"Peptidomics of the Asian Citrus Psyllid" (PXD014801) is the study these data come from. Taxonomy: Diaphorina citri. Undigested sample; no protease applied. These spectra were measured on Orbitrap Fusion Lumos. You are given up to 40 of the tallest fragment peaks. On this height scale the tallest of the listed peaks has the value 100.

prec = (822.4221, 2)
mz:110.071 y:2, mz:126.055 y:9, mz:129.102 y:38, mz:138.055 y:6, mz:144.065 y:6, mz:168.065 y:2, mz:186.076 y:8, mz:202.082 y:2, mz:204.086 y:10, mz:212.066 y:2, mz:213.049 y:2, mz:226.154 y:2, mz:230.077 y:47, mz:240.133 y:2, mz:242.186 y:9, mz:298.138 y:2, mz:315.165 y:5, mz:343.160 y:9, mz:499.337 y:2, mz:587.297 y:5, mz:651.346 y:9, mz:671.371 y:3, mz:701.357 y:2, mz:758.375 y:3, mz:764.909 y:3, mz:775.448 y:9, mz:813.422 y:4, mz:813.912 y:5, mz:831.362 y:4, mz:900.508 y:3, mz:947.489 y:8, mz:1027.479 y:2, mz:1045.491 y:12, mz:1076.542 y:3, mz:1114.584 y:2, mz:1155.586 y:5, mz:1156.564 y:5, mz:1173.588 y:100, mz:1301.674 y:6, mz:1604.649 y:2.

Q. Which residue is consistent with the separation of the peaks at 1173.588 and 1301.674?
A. The two peaks differ by 128.086; this matches lysine (K), residue mass 128.095.

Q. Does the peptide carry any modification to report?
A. No modifications to list.

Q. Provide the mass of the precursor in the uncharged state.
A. 1642.830 Da, calculated as (m/z − 1.00728) × 2.

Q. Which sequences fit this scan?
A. DNLKPEGDFERPVK
Estimated confidence: almost certain

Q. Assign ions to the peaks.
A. 499.337 [y4], 775.448 [y6], 947.489 [y8], 1076.542 [y9], 1173.588 [y10], 587.297 [y10^2], 1301.674 [y11], 651.346 [y11^2], 764.909 [y13^2], 230.077 [b2], 343.160 [b3], 129.102 [y1-18], 1155.586 [y10-18], 1156.564 [y10-17], 212.066 [b2-18], 213.049 [b2-17], 202.082 [a2], 315.165 [a3], 813.422 [prec-18^2], 813.912 [prec-17^2], 226.154 [internal KP], 242.186 [internal LK]

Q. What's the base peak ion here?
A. m/z 1173.588 is labelled y10, which refers to the last 10 residues (PEGDFERPVK), charge 1+.

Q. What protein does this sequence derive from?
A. Titin homolog (LOC103514197, A0A3Q0J3N5), residues 298 to 311 (not unique: other genes encoding it, 1).

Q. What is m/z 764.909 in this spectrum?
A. m/z 764.909 is assigned as y13^2, that is, the last 13 residues (NLKPEGDFERPVK), charge 2+.

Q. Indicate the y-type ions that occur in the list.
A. y4, y6, y8, y9, y10, y11 and y13.